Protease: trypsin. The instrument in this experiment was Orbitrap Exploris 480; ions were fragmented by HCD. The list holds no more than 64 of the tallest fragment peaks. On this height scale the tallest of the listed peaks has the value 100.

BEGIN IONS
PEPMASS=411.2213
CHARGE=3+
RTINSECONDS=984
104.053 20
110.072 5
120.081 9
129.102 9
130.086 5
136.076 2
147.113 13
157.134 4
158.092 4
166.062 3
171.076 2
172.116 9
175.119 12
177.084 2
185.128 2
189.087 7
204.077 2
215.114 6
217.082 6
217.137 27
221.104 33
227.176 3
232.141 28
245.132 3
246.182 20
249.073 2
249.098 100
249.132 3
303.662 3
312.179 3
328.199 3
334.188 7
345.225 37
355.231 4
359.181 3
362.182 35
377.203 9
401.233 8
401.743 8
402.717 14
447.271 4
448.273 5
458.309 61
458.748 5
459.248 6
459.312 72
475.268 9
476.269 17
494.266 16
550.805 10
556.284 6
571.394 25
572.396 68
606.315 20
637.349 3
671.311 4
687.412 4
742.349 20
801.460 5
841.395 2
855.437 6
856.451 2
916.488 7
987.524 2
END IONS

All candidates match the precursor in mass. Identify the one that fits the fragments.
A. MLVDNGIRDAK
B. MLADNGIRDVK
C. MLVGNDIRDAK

(B)

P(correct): 0.99
Explained peaks:
- a2, 217.137
- y2, 246.182
- imm. M, 104.053
- y9++, 494.266
- y1, 147.113
- y10++, 550.805
- y1-H2O, 129.102
- y7++, 401.233
- y8, 916.488
- y8++, 458.748
- y7, 801.460
- y1-NH3, 130.086
- y6, 687.412
- b2, 245.132
- y9, 987.524